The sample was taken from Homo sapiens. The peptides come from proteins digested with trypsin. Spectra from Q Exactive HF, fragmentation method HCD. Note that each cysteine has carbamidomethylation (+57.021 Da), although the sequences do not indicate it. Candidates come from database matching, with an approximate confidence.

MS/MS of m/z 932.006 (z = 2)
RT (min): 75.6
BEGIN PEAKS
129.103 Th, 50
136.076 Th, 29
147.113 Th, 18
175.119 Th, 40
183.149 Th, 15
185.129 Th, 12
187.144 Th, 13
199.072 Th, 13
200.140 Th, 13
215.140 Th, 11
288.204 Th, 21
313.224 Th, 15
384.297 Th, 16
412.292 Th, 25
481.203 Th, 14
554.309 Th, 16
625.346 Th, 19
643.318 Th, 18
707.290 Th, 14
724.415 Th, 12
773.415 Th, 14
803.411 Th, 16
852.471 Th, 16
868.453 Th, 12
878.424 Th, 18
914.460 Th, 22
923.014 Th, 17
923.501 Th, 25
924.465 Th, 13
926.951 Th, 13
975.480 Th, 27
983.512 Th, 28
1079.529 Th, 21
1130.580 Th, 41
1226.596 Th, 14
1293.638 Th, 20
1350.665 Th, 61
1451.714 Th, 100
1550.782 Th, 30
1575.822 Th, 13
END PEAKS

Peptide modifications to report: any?
No, there is none to report.

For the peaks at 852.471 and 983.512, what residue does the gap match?
Observed 131.041, residue mass 131.040, matched to methionine (M).

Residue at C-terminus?
Arginine, written R.

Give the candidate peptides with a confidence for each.
KALVTGYFMQVAHLER (confidence 99%)

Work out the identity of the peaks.
175.119 = y(1) | 554.309 = y(4) | 625.346 = y(5) | 724.415 = y(6) | 852.471 = y(7) | 983.512 = y(8) | 1130.580 = y(9) | 1293.638 = y(10) | 1350.665 = y(11) | 1451.714 = y(12) | 1550.782 = y(13) | 200.140 = b(2) | 313.224 = b(3) | 412.292 = b(4) | 384.297 = a(4) | 185.129 = internal AL | 136.076 = Imm-Y